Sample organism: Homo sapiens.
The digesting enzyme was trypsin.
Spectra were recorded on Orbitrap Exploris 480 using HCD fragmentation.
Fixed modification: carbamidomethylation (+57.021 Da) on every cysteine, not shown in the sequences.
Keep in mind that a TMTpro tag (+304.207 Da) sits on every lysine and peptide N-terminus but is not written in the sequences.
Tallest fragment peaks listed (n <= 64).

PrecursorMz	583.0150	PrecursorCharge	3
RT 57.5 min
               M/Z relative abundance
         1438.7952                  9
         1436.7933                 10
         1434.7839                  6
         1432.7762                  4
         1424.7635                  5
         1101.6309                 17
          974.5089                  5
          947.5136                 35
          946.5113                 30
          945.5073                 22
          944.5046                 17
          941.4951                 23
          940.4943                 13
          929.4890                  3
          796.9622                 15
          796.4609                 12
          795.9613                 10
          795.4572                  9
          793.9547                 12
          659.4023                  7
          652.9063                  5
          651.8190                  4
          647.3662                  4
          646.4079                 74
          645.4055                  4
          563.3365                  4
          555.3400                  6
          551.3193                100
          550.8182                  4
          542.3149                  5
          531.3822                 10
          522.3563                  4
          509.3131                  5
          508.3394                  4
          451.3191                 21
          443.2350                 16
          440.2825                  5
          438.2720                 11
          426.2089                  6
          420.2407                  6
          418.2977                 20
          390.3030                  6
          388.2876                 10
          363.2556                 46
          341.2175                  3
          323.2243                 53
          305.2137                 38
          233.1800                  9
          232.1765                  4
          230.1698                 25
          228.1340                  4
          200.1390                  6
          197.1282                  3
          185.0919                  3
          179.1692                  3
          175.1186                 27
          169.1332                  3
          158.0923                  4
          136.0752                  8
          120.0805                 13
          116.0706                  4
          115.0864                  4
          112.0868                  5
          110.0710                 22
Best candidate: LLDPEKPGNR (almost certain, 99%)
Elemental formula: C65[13C]14H133N17[15N]4O22
Precursor mass error: -3.1 ppm
Share of listed intensity explained: 40%
Organism: Homo sapiens
Precursor neutral mass: 1746.023 Da
Residues whose order the peaks leave open: P4-E5, P7-N9
Annotation: 112.0868 = immonium R-NH3; 158.0923 = y(1)-NH3; 175.1186 = y(1); 305.2137 = whole tag; 390.3030 = a(1); 418.2977 = b(1); 426.2089 = y(4)-NH3; 438.2720 = y(5)^2+; 443.2350 = y(4); 531.3822 = b(2); 542.3149 = y(7)-H2O^2+; 551.3193 = y(7)^2+; 646.4079 = b(3); 652.9063 = b(6)^2+; 659.4023 = int(PEK); 1101.6309 = y(7)